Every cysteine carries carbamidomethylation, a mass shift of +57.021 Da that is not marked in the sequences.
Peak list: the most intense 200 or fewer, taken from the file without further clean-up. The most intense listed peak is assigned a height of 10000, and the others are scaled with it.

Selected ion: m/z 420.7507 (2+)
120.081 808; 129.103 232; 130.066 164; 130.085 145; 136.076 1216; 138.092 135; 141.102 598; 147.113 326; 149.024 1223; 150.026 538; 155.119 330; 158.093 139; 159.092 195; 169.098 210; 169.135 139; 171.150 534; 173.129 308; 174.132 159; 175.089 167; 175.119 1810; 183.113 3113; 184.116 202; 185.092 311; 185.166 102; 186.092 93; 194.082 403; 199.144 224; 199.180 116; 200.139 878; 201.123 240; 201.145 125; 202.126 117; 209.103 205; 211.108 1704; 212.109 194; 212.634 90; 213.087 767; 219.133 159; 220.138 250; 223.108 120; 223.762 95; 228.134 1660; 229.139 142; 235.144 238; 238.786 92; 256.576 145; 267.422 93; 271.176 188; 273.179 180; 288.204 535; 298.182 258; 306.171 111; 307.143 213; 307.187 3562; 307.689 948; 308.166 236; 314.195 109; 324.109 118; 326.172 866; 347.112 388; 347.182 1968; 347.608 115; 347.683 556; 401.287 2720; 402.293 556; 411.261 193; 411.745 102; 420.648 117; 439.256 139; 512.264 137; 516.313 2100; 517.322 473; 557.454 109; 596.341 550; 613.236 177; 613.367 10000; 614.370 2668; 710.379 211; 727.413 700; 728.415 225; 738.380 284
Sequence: LNPDLIR
Confidence: 99%
Modified residues: none | Intensity explained: 64% | Source protein: Aminopeptidase N (ANPEP, P15144) | Organism: Homo sapiens | Cleavage: one end was not made by the enzyme | Order taken from the database: none
Assigned peaks: 613.367 is y5, 307.187 is y5 2+, 401.287 is y3, 614.370 is y5 iso1, 516.313 is y4, 175.119 is y1, 211.108 is b2-NH3, 228.134 is b2, 307.689 is y5 2+ iso1, 200.139 is a2, 326.172 is internal-PDL, 213.087 is internal-PD, 727.413 is y6, 402.293 is y3 iso1, 596.341 is y5-NH3, 288.204 is y2, 185.092 is internal-PD-CO, 298.182 is y5-H2O 2+, 728.415 is y6 iso1, 710.379 is y6-NH3, 212.109 is b2-NH3 iso1, 271.176 is y2-NH3, 229.139 is b2 iso1, 439.256 is internal-PDLI, 158.093 is y1-NH3, 201.145 is a2 iso1, 411.745 is parent-H2O 2+

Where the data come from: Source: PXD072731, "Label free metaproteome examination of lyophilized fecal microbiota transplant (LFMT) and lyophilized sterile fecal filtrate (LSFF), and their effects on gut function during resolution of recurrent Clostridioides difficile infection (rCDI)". The sample analysed here came from Homo sapiens. Digest: trypsin. Measured on Orbitrap Exploris 480 (HCD).